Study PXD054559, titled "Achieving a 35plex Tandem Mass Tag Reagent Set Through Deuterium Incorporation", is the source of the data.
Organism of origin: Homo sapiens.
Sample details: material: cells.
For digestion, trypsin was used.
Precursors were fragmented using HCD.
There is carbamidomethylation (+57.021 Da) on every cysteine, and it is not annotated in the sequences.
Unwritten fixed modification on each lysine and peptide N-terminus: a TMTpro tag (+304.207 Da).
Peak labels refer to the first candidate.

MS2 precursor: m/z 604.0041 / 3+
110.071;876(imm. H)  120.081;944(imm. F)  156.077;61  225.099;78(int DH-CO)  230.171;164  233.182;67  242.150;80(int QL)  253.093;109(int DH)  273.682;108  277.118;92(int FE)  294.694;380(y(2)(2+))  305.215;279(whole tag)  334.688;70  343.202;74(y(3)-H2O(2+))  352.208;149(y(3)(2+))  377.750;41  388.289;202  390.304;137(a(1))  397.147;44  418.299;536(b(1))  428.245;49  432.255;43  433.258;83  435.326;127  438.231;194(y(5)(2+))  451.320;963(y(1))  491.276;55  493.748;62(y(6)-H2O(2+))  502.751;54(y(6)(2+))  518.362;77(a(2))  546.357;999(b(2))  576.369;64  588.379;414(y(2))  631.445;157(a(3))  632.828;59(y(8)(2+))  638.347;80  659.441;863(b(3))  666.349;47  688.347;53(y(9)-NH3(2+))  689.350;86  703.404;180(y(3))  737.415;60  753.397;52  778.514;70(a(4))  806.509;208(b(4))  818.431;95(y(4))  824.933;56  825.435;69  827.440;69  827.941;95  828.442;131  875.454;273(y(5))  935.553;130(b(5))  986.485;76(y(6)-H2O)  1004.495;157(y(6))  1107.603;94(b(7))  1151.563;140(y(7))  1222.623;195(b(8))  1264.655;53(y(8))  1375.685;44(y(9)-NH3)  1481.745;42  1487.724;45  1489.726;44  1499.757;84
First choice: LQLFEGDDHK
Certainty: 0.99
Other possibilities: none in contention
Theoretical neutral mass: 1808.9918 Da
Mass error: -0.7 ppm
Cleavages seen: 9 of 9
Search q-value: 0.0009
Species: Homo sapiens
Cleavage: one end was not made by the enzyme
Order not shown by the fragments: none